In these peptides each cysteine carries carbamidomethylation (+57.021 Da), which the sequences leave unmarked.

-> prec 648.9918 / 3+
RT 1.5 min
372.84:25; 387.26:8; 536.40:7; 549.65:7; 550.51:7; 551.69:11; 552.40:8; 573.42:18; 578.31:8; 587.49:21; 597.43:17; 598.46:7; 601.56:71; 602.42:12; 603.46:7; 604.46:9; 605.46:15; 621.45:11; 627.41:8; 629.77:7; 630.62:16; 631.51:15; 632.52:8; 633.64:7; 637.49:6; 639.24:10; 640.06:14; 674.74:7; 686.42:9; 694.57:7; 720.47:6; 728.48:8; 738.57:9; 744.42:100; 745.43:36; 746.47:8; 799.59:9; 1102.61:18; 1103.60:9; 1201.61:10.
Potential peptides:
1. ALIEGIEASM[+15.9949]AVPLM[+15.9949]PDR (confidence 60%)
Marked peaks: y3+ +PDR 387.26, y6+ +PLM[+15.9949] 744.42, y6++ 372.84, y12++ 674.74, b6+ 597.43, b11+ 1102.61, b11++ 551.69, b12+ +V 1201.61, b12++ 601.56, b6+ isotope 598.46, y6+ isotope 745.43, b11+ isotope 1103.60

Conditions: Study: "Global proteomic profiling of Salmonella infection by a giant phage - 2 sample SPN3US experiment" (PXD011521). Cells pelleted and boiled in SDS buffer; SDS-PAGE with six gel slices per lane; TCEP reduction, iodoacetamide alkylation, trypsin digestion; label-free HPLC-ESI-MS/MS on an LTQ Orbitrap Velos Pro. Digestion protease: trypsin. For these measurements the instrument was LTQ Orbitrap Velos. Fragments were measured at unit resolution, so match them within 0.5 m/z.